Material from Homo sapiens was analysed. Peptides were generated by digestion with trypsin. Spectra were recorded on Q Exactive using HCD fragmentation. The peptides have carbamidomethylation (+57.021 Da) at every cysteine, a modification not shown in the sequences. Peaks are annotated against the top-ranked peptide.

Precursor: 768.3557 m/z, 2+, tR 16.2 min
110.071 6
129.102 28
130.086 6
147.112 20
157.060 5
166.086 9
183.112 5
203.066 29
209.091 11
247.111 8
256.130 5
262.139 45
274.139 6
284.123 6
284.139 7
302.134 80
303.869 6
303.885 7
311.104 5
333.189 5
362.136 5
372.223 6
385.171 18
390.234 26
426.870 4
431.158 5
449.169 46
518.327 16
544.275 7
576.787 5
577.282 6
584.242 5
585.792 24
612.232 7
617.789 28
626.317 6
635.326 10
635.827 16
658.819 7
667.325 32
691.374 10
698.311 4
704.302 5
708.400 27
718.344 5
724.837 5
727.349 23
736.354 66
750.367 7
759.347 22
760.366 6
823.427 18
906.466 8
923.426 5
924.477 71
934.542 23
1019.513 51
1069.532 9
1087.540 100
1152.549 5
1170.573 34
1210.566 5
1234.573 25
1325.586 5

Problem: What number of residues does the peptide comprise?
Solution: A total of 12 residues.

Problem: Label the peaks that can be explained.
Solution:
  147.112 y1
  262.139 y2
  390.234 y3
  518.327 y4
  708.400 y5
  823.427 y6
  924.477 y7
  1087.540 y8
  544.275 y8^2
  1234.573 y9
  617.789 y9^2
  667.325 y10^2
  724.837 y11^2
  203.066 b2
  302.134 b3
  449.169 b4
  612.232 b5
  129.102 y1-H2O
  130.086 y1-NH3
  372.223 y3-H2O
  691.374 y5-NH3
  906.466 y7-H2O
  1069.532 y8-H2O
  1170.573 y9-CH4SO
  585.792 y9-CH4SO^2
  635.326 y10-CH4SO^2
  284.123 b3-H2O
  385.171 b4-CH4SO
  431.158 b4-H2O
  1210.566 b10-CH4SO
  274.139 a3
  736.354 parent-CH4SO^2
  759.347 parent-H2O^2
  247.111 int(VM[+15.9949])
  311.104 int(M[+15.9949]Y)
  362.136 int(DVM[+15.9949])

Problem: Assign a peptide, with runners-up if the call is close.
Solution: SDVM[+15.9949]YTDW[+3.9949]KKDK, probability 90%

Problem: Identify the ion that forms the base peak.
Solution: m/z: 1087.540 | Ion: y8 | Description: the last 8 residues (YTDWKKDK), charge 1+

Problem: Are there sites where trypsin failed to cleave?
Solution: The enzyme failed to cut after K9 and K10, giving a count of 2.